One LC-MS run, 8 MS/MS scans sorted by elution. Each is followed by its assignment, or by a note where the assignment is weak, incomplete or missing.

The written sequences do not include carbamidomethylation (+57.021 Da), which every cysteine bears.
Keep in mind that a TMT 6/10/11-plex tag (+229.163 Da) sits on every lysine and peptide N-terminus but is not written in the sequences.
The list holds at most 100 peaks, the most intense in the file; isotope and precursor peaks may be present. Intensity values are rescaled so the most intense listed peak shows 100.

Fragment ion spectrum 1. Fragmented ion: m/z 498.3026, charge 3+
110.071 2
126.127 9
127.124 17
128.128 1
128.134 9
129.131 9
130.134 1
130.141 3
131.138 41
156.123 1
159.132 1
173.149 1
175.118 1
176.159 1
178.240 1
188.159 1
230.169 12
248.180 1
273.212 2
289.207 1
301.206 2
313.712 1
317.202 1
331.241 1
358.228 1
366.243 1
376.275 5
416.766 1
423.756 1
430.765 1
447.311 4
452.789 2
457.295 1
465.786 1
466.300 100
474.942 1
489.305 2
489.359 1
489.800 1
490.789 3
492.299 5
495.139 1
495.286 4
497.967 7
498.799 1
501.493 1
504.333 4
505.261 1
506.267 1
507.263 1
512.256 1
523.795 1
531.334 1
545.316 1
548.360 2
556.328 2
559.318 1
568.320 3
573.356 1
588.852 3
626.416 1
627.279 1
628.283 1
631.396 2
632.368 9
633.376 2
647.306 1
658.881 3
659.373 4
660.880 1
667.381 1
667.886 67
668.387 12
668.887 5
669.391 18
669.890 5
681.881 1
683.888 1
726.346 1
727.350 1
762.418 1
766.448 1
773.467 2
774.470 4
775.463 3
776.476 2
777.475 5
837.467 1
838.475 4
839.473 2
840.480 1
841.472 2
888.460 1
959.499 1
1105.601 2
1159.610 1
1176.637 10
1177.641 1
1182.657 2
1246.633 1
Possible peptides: {"SGKEEGAK": "high"}
Annotated peaks: 131.14 [reporter ion], 127.12 [reporter ion], 230.17 [intact tag], 128.13 [reporter ion], 129.13 [reporter ion], 126.13 [reporter ion], 376.28 [y1], 492.30 [parent-H2O^3], 447.31 [y2], 504.33 [y3], 495.29 [b5^2], 130.14 [reporter ion], 588.85 [y7^2], 430.77 [b4^2], 523.80 [b6^2], 130.13 [reporter ion], 762.42 [y5], 366.24 [b3^2], 317.20 [b1], 559.32 [b7^2], 128.13 [reporter ion], 289.21 [a1]

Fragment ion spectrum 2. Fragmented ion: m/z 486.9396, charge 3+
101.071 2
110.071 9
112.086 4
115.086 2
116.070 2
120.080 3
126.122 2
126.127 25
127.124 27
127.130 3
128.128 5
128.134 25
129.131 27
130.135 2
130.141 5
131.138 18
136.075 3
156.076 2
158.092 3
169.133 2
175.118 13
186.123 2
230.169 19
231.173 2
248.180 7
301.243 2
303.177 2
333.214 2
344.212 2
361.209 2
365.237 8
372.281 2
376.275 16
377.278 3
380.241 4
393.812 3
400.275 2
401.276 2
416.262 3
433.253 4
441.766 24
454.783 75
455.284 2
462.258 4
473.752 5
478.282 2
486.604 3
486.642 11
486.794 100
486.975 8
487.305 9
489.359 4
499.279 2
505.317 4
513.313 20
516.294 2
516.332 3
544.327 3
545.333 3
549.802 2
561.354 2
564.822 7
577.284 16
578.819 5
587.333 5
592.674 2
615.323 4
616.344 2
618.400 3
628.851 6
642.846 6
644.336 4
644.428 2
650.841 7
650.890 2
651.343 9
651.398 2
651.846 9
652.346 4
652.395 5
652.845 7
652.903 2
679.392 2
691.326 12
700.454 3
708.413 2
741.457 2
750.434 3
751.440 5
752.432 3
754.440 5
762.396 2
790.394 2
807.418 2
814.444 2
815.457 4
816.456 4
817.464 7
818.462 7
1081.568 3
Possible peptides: {"MTDNVRPLQR": "very high"}
Annotated peaks: 127.12 [reporter ion], 129.13 [reporter ion], 126.13 [reporter ion], 128.13 [reporter ion], 441.77 [y7^2], 513.31 [y4], 230.17 [intact tag], 131.14 [reporter ion], 577.28 [b3], 175.12 [y1], 691.33 [b4], 642.85 [b9^2], 578.82 [b8^2], 473.75 [b6^2], 128.13 [reporter ion], 130.14 [reporter ion], 433.25 [y7-NH3^2], 462.26 [b2], 112.09 [immonium R-NH3], 158.09 [y1-NH3], 1081.57 [y9-NH3], 127.13 [reporter ion], 416.26 [y3], 130.14 [reporter ion], 231.17 [intact tag iso1], 549.80 [y9^2], 303.18 [y2], 790.39 [b5], 762.40 [a5], 333.21 [a1], 361.21 [b1], 101.07 [immonium Q], 499.28 [y8^2], 126.12 [reporter ion]

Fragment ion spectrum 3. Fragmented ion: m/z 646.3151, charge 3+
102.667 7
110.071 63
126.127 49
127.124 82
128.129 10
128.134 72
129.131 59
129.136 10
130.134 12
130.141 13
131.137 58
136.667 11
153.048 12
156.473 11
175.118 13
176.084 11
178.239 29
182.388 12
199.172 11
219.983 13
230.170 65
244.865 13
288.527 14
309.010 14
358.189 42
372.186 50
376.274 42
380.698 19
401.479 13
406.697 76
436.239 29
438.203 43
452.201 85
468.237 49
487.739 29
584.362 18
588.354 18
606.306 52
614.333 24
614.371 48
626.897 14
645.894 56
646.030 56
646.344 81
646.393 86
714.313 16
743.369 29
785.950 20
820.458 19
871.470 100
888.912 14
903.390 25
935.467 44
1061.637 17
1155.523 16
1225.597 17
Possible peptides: {"GDGFHCVPGEM[Oxidation]EK": "high"}
Annotated peaks: 871.47 [y6-CH4SO], 452.20 [b6^2], 127.12 [reporter ion], 128.13 [reporter ion], 230.17 [intact tag], 110.07 [immonium H], 129.13 [reporter ion], 131.14 [reporter ion], 606.31 [b4], 372.19 [b5^2], 468.24 [y6^2], 126.13 [reporter ion], 935.47 [y6], 376.27 [y1], 743.37 [b5], 436.24 [y6-CH4SO^2], 903.39 [b6], 588.35 [y3-CH4SO], 130.14 [reporter ion], 130.13 [reporter ion], 129.14 [reporter ion], 128.13 [reporter ion]

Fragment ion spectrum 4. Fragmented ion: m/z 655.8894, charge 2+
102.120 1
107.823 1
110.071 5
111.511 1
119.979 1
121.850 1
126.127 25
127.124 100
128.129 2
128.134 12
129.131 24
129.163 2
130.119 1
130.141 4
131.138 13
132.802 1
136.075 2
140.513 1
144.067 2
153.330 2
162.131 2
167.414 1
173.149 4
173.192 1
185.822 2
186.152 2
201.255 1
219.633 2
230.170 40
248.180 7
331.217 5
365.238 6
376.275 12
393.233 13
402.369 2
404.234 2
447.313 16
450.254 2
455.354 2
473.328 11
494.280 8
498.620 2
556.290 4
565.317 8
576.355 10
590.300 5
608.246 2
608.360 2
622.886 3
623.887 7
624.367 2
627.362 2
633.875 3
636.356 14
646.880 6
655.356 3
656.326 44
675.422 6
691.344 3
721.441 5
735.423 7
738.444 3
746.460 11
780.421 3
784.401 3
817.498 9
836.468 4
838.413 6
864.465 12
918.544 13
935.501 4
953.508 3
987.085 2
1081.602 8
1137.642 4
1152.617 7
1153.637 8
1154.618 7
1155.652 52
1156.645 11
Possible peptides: {"YGSLDVAK": "high", "YENVTVK": "very low"}
Another sequence also explains some of the peaks.
Annotated peaks, taking the likeliest candidate: 127.12 [reporter ion], 230.17 [intact tag], 126.13 [reporter ion], 129.13 [reporter ion], 447.31 [y2], 131.14 [reporter ion], 393.23 [b1], 918.54 [y7], 376.28 [y1], 864.47 [b6], 128.13 [reporter ion], 646.88 [parent-H2O^2], 365.24 [a1], 130.14 [reporter ion], 935.50 [b7], 836.47 [a6], 450.25 [b2], 136.08 [immonium Y], 128.13 [reporter ion]

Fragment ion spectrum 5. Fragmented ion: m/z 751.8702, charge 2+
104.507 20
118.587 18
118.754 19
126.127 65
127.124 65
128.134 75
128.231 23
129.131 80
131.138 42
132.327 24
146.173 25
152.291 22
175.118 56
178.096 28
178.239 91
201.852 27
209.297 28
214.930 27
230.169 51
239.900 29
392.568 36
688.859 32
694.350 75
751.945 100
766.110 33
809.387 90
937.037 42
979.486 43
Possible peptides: {"TAEYDVAYGER": "high"}
Annotated peaks: 809.39 [b5], 129.13 [reporter ion], 128.13 [reporter ion], 694.35 [b4], 126.13 [reporter ion], 127.12 [reporter ion], 175.12 [y1], 230.17 [intact tag], 979.49 [b7], 131.14 [reporter ion]

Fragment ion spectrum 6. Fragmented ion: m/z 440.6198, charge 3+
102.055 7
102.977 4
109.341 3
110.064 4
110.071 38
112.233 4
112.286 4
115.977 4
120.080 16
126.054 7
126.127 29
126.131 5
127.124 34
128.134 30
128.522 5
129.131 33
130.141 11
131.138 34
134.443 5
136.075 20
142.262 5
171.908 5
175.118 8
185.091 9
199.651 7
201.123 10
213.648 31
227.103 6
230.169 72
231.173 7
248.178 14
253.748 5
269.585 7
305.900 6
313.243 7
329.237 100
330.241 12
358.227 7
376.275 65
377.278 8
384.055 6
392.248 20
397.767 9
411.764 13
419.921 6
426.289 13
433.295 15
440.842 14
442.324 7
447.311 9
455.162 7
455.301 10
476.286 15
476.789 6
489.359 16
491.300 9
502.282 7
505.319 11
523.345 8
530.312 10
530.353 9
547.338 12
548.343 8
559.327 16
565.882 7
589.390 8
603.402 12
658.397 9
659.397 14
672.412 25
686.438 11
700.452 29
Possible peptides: {"VPPPPNLK": "very high"}
Annotated peaks: 329.24 [b1], 230.17 [intact tag], 376.28 [y1], 127.12 [reporter ion], 131.14 [reporter ion], 129.13 [reporter ion], 128.13 [reporter ion], 700.45 [y4], 126.13 [reporter ion], 489.36 [y2], 426.29 [b2], 330.24 [b1 iso1], 603.40 [y3], 130.14 [reporter ion], 523.35 [b3], 377.28 [y1 iso1], 231.17 [intact tag iso1], 126.13 [reporter ion]

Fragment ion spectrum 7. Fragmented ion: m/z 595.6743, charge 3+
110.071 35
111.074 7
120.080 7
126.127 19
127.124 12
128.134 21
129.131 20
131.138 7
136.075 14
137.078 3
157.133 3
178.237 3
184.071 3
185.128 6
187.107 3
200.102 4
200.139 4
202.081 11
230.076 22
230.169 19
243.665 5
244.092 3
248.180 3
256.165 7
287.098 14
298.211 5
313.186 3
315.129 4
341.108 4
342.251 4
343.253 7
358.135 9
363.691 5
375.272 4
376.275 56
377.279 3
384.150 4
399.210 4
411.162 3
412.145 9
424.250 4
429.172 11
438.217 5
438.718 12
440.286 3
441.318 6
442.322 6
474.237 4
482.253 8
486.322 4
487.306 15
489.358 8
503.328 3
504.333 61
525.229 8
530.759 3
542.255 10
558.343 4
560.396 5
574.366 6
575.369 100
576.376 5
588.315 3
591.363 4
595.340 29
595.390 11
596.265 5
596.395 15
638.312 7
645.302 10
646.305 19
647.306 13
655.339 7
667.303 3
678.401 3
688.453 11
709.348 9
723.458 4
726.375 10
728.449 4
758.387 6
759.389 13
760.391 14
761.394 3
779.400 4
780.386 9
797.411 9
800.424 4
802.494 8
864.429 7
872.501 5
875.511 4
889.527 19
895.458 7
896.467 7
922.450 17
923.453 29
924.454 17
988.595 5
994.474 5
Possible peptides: unidentified

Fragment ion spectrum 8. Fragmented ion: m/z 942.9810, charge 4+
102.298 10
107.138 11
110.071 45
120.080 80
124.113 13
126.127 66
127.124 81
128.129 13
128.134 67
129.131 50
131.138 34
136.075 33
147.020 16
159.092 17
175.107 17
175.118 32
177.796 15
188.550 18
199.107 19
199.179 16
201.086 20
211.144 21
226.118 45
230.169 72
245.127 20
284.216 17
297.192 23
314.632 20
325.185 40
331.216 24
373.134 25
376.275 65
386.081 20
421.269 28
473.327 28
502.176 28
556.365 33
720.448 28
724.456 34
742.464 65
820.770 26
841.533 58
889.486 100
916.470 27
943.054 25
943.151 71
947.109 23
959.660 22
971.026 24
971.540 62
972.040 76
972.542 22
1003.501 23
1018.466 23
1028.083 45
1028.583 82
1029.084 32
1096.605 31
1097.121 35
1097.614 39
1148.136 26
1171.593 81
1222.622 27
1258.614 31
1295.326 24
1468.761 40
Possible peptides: {"QVVSVVQDEEAGLPFEAGSEPLSPASPDSVTELR": "high"}
Annotated peaks: 127.12 [reporter ion], 1171.59 [y11], 120.08 [immonium F], 230.17 [intact tag], 128.13 [reporter ion], 126.13 [reporter ion], 742.46 [b5], 841.53 [b6], 129.13 [reporter ion], 1468.76 [y14], 724.46 [b5-H2O], 131.14 [reporter ion], 556.37 [b3], 175.12 [y1], 1258.61 [y12], 502.18 [QDEE internal], 916.47 [y8], 373.13 [QDE internal], 1003.50 [y9], 128.13 [reporter ion]

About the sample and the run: The sample comes from Felis catus. Recorded for this sample: material: kidney cortex. The digesting enzyme was trypsin. The instrument used was Orbitrap Fusion Lumos.